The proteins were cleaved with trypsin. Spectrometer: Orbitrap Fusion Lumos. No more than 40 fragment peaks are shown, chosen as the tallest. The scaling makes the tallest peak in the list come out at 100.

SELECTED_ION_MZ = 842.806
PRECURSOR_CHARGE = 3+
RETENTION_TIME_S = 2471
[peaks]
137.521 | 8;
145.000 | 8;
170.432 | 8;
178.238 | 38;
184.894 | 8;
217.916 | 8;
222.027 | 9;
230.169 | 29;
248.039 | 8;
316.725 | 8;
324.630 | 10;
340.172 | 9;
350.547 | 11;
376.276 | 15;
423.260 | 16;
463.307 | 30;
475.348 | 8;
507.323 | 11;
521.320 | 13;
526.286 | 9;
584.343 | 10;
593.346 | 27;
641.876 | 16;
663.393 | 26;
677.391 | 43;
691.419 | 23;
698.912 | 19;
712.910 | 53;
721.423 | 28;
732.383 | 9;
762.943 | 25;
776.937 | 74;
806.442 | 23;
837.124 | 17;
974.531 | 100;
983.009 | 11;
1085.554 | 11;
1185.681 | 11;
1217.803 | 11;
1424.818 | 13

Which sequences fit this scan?
[TMT6plex]-EEK[TMT6plex]PVSGPAAQPADEVSK[TMT6plex], 99%

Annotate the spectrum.
230.169: whole tag | 376.276: y(1) | 423.260: b(3)^2 | 463.307: y(2) | 521.320: b(5)^2 | 584.343: b(7)-H2O^2 | 593.346: b(7)^2 | 641.876: b(8)^2 | 677.391: b(9)^2 | 691.419: y(4) | 712.910: b(10)^2 | 776.937: b(11)^2 | 806.442: y(5) | 837.124: precursor-NH3^3 | 974.531: y(7) | 983.009: b(15)^2 | 1085.554: y(8)-NH3 | 1185.681: b(7) | 1424.818: b(10)

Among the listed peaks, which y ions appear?
y1, y2, y4, y5 and y7.

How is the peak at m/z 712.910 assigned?
The signal at m/z 712.910 corresponds to b(10)^2, namely the first 10 residues (EEKPVSGPAA), charge 2+.

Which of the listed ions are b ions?
b3, b5, b7, b8, b9, b10, b11 and b15.

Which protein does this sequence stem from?
FERM domain-containing protein (EPB41L2, A0ABI7X4X9), residues 147 to 164.